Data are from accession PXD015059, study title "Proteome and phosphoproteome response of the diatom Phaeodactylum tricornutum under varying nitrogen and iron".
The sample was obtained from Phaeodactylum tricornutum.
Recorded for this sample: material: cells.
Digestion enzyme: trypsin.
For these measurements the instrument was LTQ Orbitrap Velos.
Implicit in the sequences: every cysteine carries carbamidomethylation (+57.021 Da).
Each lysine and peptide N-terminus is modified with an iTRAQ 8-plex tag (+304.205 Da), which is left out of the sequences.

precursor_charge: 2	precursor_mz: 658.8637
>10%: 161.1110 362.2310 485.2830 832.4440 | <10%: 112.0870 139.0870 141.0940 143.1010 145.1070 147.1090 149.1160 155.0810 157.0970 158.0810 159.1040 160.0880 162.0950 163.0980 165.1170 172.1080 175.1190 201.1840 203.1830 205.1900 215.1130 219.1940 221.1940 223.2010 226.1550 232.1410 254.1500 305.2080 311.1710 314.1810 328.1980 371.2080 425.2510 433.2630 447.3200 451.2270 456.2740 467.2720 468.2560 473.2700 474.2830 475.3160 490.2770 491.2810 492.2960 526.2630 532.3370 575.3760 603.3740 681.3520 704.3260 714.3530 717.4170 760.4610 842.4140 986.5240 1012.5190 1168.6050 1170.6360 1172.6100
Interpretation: GLGAGGDPGVGR (prob. 99%)
Mods: only the fixed ones
Monoisotopic mass: 1315.7151 Da
Protein: Cell division protein FtsZ (PHATRDRAFT_56595, B7G5F6)
Protein positions: 127-138
Species: Phaeodactylum tricornutum
Ions assigned: 112.0870 (imm R-NH3); 155.0810 (int. PG); 157.0970 (int. GV); 175.1190 (y(1)); 215.1130 (y(2)-NH3); 232.1410 (y(2)); 254.1500 (int. PGV); 311.1710 (int. PGVG); 314.1810 (y(3)-NH3); 362.2310 (b(1)); 371.2080 (y(4)-NH3); 447.3200 (a(2)); 468.2560 (y(5)-NH3); 475.3160 (b(2)); 485.2830 (y(5)); 532.3370 (b(3)); 603.3740 (b(4)); 714.3530 (y(8)); 717.4170 (b(6)); 832.4440 (b(7)); 842.4140 (y(10)); 986.5240 (b(9))